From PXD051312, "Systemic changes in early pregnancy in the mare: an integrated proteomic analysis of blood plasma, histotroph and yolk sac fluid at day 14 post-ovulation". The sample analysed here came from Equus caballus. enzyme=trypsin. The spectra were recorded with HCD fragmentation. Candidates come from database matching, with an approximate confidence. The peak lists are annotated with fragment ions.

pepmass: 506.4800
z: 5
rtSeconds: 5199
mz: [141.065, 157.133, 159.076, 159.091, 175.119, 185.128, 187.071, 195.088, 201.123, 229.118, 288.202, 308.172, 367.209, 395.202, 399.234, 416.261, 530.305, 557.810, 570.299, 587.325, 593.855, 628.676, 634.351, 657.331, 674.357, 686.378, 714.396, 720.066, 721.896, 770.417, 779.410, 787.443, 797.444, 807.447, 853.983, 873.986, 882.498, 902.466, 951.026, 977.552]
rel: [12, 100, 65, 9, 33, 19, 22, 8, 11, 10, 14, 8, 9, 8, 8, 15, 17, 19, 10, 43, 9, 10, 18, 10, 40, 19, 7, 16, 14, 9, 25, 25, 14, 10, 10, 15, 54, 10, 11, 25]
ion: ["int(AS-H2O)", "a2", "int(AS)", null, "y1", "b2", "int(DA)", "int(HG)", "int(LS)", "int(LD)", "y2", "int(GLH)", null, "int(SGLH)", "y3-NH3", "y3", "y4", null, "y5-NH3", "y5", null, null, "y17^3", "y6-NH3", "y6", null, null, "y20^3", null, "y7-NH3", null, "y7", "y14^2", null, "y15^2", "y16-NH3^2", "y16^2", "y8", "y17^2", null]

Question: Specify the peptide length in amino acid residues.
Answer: Its length is 24 residues.

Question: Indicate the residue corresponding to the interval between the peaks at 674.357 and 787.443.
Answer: The gap amounts to 113.086; the matching residue is leucine or isoleucine (L/I) at residue mass 113.084.

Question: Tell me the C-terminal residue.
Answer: R (arginine).

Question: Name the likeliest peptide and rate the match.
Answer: ALDASGLHGLTALRHLDLSGNQLR
Estimated confidence: secure